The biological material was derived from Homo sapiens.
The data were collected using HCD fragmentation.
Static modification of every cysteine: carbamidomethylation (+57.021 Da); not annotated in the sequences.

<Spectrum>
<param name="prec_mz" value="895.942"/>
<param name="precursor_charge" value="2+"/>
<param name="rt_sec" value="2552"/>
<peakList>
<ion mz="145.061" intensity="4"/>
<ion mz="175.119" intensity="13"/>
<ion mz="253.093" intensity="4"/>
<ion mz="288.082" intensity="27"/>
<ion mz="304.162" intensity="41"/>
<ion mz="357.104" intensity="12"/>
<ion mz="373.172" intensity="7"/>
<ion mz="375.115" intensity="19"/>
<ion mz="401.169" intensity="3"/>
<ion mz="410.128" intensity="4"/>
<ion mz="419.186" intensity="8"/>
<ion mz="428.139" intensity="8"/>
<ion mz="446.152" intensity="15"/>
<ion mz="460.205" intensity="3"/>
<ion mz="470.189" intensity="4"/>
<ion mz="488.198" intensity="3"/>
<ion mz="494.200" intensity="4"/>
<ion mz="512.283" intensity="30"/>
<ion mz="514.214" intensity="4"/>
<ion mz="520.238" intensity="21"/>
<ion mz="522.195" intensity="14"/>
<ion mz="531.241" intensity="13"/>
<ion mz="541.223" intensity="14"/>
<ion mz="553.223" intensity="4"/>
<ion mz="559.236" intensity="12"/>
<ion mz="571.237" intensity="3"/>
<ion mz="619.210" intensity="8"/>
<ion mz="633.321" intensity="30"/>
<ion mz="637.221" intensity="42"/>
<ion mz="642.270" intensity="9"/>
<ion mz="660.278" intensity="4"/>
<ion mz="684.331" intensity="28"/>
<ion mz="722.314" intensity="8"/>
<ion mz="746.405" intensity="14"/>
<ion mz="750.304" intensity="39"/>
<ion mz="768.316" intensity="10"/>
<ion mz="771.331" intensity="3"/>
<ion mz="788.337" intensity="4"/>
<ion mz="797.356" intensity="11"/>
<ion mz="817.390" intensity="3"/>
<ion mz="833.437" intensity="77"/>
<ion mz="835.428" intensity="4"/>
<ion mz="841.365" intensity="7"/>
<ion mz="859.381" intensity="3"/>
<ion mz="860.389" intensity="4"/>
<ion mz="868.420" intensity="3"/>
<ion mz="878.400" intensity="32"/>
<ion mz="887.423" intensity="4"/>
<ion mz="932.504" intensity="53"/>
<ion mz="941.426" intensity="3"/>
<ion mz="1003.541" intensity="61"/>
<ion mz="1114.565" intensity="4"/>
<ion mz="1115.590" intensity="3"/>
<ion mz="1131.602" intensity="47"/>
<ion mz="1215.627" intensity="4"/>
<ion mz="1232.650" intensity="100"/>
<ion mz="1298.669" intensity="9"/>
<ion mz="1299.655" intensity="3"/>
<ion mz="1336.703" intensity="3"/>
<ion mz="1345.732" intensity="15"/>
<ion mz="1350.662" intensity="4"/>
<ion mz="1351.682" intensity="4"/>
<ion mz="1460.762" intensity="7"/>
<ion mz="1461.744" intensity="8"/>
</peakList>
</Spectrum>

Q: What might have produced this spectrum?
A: ASN[+0.9840]GDITQAVSLLTDER (0.99)

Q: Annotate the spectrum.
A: y1 at 175.119, internal N[+0.9840]GD at 288.082, y2 at 304.162, internal SN[+0.9840]GD at 375.115, internal N[+0.9840]GDI at 401.169, y3 at 419.186, b5-H2O at 428.139, b5 at 446.152, y4 at 520.238, a6 at 531.241, b6-H2O at 541.223, b6 at 559.236, y5 at 633.321, b7-H2O at 642.270, b7 at 660.278, y6 at 746.405, b8 at 788.337, y7 at 833.437, b9-H2O at 841.365, b9 at 859.381, precursor-NH3++ at 887.423, y8 at 932.504, b10-NH3 at 941.426, y9 at 1003.541, y10-NH3 at 1114.565, y10 at 1131.602, y11-NH3 at 1215.627, y11 at 1232.650, y12 at 1345.732, y13 at 1460.762

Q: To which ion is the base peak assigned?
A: The peak at m/z 1232.650 is the ion y11, which here means the last 11 residues (TQAVSLLTDER), charge 1+.

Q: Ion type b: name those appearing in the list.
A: b5, b6, b7, b8 and b9.

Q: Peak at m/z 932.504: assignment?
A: That's y8 at m/z 932.504, in other words the last 8 residues (VSLLTDER), charge 1+.